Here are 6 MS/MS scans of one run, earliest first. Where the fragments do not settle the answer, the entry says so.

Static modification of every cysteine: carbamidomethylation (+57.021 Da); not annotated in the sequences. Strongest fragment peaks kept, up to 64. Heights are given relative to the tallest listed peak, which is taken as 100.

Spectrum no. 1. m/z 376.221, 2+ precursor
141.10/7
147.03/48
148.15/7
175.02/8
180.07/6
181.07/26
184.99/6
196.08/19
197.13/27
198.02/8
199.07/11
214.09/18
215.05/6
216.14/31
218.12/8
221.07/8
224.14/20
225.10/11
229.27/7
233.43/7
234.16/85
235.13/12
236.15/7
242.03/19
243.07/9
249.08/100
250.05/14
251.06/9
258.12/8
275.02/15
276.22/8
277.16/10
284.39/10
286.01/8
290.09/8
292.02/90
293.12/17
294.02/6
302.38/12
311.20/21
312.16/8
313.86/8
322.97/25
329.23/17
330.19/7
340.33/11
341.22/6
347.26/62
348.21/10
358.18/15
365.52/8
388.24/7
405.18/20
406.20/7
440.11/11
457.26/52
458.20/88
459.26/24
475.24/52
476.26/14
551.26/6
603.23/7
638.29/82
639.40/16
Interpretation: SVAFLSK
ID confidence: about even
Next best: IFSGLSK (less likely)
More than one peptide fits the precursor and some of the fragments.
Fragment ions (first sequence):
147.03  y1 +K
234.16  y2 +S
347.26  y3 +L
258.12  b3 +SVA
405.18  b4 +F
329.23  y3-H2O
406.20  b4 iso1

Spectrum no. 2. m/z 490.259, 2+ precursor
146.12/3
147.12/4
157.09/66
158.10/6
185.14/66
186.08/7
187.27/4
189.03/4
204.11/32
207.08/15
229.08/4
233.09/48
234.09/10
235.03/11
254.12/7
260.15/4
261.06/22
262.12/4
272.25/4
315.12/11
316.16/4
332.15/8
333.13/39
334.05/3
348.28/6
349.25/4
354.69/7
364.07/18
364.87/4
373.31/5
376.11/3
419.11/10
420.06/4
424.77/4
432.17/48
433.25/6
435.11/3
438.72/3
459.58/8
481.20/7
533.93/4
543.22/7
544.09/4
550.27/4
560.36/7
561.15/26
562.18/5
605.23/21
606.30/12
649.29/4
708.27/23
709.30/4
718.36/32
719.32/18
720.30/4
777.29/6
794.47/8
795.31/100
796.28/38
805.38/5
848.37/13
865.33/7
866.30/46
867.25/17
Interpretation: LAYEQLDK
ID confidence: about even
Next best: nothing close
Fragment ions:
147.12  y1 +K
262.12  y2 +D
795.31  y6
866.30  y7 +A
185.14  b2 +LA
348.28  b3 +Y
605.23  b5 +EQ
718.36  b6 +L
777.29  y6-H2O
848.37  y7-H2O
157.09  a2
805.38  a7
481.20  prec-H2O++
719.32  b6 iso1
796.28  y6 iso1
867.25  y7 iso1

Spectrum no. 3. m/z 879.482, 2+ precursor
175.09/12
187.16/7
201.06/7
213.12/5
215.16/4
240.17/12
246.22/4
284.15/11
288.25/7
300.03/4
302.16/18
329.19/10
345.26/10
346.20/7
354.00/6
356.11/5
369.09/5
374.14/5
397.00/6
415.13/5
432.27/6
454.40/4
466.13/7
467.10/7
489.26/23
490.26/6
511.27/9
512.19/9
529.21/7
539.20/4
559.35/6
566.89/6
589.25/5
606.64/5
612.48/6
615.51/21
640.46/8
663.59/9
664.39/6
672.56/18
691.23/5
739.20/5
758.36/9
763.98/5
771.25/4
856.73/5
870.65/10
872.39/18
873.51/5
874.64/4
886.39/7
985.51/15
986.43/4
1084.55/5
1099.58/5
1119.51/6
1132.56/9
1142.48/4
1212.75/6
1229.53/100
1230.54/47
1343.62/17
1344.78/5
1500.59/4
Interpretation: WDIGGVQKLLSKEER
ID confidence: more likely than not
Next best: nothing close
Fragment ions:
175.09  y1 +R
1229.53  y10
615.51  y10++
1343.62  y12 +GG
672.56  y12++
302.16  b2 +WD
529.21  b5 +IGG
985.51  y8-NH3
1212.75  y10-NH3
284.15  b2-H2O
511.27  b5-H2O
739.20  b7-NH3
663.59  b12++ or y12-H2O++
870.65  prec-H2O++
986.43  y8-NH3 iso1
1230.54  y10 iso1
1344.78  y12 iso1

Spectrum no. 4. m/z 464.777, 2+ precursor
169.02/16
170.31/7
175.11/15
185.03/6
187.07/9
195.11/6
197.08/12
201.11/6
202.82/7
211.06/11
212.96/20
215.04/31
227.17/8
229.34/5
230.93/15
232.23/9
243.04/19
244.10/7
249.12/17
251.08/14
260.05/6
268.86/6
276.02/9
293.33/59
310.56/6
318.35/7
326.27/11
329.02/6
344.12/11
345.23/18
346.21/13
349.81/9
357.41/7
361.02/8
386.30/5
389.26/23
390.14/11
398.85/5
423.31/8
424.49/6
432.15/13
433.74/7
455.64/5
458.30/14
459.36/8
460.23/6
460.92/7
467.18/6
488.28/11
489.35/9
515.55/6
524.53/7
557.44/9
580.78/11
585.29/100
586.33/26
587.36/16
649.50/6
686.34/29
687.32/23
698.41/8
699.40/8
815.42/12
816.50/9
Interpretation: ETLPVLTR
ID confidence: highly likely
Next best: nothing close
Fragment ions:
175.11  y1 +R
276.02  y2 +T
389.26  y3 +L
488.28  y4 +V
585.29  y5 +P
293.33  y5++
698.41  y6 +L
349.81  y6++
230.93  b2 +ET
344.12  b3 +L
212.96  b2-H2O
586.33  y5 iso1

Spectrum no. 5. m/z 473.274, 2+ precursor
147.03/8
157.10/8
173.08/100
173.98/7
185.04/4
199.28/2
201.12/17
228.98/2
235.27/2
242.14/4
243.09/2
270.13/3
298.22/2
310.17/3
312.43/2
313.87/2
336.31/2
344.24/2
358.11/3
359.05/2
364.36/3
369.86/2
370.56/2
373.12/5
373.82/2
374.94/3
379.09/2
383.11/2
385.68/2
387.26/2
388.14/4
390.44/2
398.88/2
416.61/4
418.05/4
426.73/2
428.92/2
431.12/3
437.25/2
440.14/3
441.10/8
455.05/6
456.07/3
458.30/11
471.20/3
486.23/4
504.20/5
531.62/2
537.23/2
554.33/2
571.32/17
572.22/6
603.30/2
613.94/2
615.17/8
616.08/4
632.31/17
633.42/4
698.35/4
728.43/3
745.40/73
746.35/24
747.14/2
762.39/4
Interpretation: SLLKEAER
ID confidence: about even
Next best: nothing close
Fragment ions:
504.20  y4
632.31  y5 +K
745.40  y6 +L
201.12  b2 +SL
571.32  b5 +LKE
157.10  y1-H2O
358.11  y3-NH3
486.23  y4-H2O
554.33  b5-NH3
173.08  a2
572.22  b5 iso1
633.42  y5 iso1
746.35  y6 iso1

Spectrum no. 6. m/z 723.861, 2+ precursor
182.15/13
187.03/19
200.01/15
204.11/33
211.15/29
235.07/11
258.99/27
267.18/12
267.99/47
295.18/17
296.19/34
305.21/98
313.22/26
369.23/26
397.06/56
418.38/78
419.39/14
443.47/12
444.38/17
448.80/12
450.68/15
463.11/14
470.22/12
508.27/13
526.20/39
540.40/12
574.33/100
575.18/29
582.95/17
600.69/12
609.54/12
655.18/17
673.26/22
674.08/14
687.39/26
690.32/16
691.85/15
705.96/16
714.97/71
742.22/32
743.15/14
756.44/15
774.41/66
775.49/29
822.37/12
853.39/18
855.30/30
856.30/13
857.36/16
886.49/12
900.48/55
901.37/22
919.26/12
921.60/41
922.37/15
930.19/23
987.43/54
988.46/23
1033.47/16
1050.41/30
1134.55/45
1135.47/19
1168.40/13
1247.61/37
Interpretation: unassigned

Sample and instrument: The enzyme used for digestion was trypsin. Acquisition details: instrument Orbitrap Fusion, fragmentation HCD. Expect fragment mass errors of up to 0.5 m/z.